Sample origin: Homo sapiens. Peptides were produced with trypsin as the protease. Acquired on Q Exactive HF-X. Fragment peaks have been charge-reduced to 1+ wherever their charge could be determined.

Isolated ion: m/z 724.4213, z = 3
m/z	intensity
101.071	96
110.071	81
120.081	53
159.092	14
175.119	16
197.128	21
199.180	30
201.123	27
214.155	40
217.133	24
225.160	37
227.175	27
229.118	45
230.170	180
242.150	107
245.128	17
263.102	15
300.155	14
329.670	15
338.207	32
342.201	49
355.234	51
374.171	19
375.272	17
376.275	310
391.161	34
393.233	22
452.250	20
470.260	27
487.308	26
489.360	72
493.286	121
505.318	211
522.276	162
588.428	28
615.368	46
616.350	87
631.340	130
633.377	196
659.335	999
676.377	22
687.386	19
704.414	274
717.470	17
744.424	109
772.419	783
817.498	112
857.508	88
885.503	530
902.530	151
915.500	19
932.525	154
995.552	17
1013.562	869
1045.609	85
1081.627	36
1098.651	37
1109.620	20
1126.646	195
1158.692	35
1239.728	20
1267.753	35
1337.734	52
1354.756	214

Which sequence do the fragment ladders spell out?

At charge 3+, a precursor m/z of 724.4213 gives a neutral mass of 2170.242 Da.

We read the y series from the C-terminus, starting from water plus a proton (19.018):
y1 376.275: +357.257 = K(+229.16)
y2 505.318: +129.043 = E
y3 633.377: +128.059 = Q
y4 704.414: +71.037 = A
y5 817.498: +113.084 = L/I
y6 932.525: +115.027 = D
y7 1045.609: +113.084 = L/I
y8 1158.692: +113.083 = L/I
Intact peptide (MH+) less the final y ion: 1012.56 = a gap (residues unknown)

We read the b series from the N-terminus, starting from a proton (1.007):
b1 393.233: +392.226 = Y with the terminal +229.16
b2 522.276: +129.043 = E
b3 659.335: +137.059 = H
b4 772.419: +113.084 = L/I
b5 885.503: +113.084 = L/I
b6 1013.562: +128.059 = Q
b7 1126.646: +113.084 = L/I
b8 1239.728: +113.082 = L/I
b9 1354.756: +115.028 = D

The peptide in the match is (+229.16)-YEHLLQLLDLAQEK(+229.16), at 2170.240 Da by calculation. These steps cannot tell L from I.

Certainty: 99%
Fragment ions: 659.335 = b3; 1013.562 = b6; 772.419 = b4; 885.503 = b5; 376.275 = y1; 704.414 = y4; 1354.756 = b9; 505.318 = y2; 633.377 = y3; 1126.646 = b7; 230.170 = tag ion; 522.276 = b2; 932.525 = y6; 631.340 = a3; 817.498 = y5; 744.424 = a4; 242.150 = int LQ; 101.071 = Imm-Q; 857.508 = a5; 616.350 = y3-NH3; 1045.609 = y7; 110.071 = Imm-H; 1337.734 = b9-NH3; 355.234 = int LLQ; 342.201 = int LLD; 615.368 = y3-H2O; 229.118 = int LD; 214.155 = int LQ-CO; 1098.651 = a7; 1158.692 = y8; 199.180 = int LL-CO; 470.260 = int QLLD; 201.123 = int LD-CO; 227.175 = int LL; 487.308 = y2-H2O; 393.233 = b1; 1239.728 = b8; 1109.620 = b7-NH3; 687.386 = y4-NH3; 915.500 = y6-NH3; 995.552 = b6-H2O; 300.155 = int DLA